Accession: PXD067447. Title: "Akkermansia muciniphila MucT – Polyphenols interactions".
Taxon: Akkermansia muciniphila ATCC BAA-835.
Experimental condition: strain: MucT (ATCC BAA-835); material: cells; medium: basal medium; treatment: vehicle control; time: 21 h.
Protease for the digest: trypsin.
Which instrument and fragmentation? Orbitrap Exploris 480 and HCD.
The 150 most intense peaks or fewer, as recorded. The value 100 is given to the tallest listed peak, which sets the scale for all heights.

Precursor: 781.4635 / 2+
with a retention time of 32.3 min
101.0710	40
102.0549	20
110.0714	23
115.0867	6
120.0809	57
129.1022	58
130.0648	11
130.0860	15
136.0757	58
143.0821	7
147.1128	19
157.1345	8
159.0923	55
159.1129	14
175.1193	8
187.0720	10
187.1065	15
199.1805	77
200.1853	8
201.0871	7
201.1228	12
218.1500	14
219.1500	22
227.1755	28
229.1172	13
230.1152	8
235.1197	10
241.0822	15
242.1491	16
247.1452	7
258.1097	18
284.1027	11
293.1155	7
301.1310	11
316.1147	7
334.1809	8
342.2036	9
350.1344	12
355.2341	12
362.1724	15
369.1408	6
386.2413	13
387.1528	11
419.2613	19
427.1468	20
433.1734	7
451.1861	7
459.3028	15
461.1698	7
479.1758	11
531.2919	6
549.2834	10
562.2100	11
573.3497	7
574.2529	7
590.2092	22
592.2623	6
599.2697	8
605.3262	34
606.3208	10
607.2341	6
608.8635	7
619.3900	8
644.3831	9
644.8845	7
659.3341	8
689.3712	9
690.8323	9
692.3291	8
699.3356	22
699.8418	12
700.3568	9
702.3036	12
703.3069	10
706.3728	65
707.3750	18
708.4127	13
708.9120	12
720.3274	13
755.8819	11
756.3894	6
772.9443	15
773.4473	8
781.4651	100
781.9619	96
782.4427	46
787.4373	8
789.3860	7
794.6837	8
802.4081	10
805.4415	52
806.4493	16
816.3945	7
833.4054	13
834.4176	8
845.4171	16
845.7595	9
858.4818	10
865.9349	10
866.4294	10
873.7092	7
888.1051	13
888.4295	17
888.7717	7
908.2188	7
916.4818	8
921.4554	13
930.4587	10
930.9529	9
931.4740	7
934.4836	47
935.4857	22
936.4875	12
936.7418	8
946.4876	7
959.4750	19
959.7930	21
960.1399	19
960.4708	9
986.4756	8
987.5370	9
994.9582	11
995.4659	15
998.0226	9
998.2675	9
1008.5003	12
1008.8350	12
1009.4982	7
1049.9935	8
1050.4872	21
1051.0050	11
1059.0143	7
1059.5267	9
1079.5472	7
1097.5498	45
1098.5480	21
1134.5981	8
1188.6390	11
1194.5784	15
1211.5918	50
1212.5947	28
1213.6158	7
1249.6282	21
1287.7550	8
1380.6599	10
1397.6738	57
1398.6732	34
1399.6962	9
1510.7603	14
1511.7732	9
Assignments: 147.1128 [y_1+], 531.2919 [y_5+], 229.1172 [b_2+], 342.2036 [b_3+], 573.3497 [b_10++], 608.8635 [b_11++], 1287.7550 [b_12+], 644.3831 [b_12++], 708.4127 [b_13++], 129.1022 [y_1-H2O+], 130.0860 [y_1-NH3+], 201.1228 [a_2+], 772.9443 [prec-NH3++], 781.4651 [prec++], 101.0710 [imm(Q)], 110.0714 [imm(H)], 644.8845 [b_12++ M+1], 708.9120 [b_13++ M+1], 773.4473 [prec-NH3++ M+1], 781.9619 [prec++ M+1]
Call: DLLAVLRLHNAAQK - good
Precursor error: +1.6 ppm
Cleavages seen: 7 of 13
From protein: Vitamin B12-dependent ribonucleotide reductase (Amuc_1970, B2UNR7)
Location: 587-600
Organism: Akkermansia muciniphila
Neutral mass: 1560.912 Da
Further peaks fit a co-eluting peptide: ILQEEGYIWNYEVTGEGSKK (3+, m/z 781.72): 227.1755 [b_2+], 355.2341 [b_3+], 419.2613 [y_4+], 605.3262 [y_6+], 706.3728 [y_7+], 805.4415 [y_8+], 833.4054 [b_7+], 934.4836 [y_9+], 946.4876 [b_8+], 1097.5498 [y_10+], 1211.5918 [y_11+], 1397.6738 [y_12+], 1510.7603 [y_13+]